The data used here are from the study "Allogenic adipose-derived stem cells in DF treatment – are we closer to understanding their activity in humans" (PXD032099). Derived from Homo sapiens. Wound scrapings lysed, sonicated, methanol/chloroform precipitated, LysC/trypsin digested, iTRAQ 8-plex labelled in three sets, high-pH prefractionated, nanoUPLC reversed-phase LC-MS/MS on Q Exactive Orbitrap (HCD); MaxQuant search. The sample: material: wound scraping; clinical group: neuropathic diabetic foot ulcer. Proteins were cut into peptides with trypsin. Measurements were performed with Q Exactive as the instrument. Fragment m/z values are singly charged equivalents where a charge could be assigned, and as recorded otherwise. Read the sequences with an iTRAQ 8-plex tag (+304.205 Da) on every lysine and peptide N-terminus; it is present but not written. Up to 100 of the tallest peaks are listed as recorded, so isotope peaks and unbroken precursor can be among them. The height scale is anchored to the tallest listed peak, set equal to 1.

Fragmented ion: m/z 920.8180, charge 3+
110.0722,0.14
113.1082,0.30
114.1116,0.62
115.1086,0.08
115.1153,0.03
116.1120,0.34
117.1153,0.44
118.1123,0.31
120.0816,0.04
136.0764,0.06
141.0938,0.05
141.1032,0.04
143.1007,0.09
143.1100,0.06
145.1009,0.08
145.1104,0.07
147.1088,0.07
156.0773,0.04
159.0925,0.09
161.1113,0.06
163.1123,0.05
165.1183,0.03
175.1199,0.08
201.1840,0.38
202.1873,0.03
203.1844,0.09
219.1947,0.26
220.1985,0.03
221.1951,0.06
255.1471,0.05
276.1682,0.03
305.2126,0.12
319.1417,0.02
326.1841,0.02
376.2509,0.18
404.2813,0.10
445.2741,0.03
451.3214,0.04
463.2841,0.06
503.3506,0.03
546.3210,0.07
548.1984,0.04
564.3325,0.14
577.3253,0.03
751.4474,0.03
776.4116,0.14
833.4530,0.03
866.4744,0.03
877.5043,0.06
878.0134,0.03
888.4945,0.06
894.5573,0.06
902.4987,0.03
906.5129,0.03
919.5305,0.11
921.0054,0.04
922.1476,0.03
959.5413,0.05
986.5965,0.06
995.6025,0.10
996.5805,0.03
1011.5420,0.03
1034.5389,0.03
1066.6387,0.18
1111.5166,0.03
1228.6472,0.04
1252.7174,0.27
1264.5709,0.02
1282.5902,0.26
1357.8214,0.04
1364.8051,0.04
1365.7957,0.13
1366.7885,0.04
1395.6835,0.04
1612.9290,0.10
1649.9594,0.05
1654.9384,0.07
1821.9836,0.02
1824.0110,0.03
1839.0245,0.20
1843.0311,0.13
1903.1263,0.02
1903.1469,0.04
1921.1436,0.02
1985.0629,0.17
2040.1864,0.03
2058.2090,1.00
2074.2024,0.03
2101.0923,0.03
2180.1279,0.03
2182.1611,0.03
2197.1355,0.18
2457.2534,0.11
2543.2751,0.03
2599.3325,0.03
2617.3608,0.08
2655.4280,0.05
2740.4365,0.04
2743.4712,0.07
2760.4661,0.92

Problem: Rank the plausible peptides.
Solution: {"ASTPN[+0.9840]GYDNGIIWATWKTR": "98%"}

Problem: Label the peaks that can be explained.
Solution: 113.1082 is reporter | 114.1116 is reporter | 115.1086 is reporter | 115.1153 is reporter | 116.1120 is reporter | 117.1153 is reporter | 118.1123 is reporter | 136.0764 is Y immonium | 159.0925 is W immonium | 175.1199 is y1 | 276.1682 is y2 | 305.2126 is whole tag | 376.2509 is b1 | 445.2741 is b2-H2O | 463.2841 is b2 | 546.3210 is b3-H2O | 548.1984 is int(PN[+0.9840]GYD) | 564.3325 is b3 | 776.4116 is b5 | 894.5573 is y4 | 995.6025 is y5 | 1066.6387 is y6 | 1111.5166 is b8 | 1252.7174 is y7 | 1264.5709 is b10-H2O | 1282.5902 is b10 | 1365.7957 is y8 | 1366.7885 is y8 isotope | 1395.6835 is b11 | 1649.9594 is y11 | 1985.0629 is y14 | 2180.1279 is y16-NH3 | 2197.1355 is y16 | 2760.4661 is precursor

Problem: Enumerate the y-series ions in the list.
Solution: y1, y2, y4, y5, y6, y7, y8, y11, y14 and y16.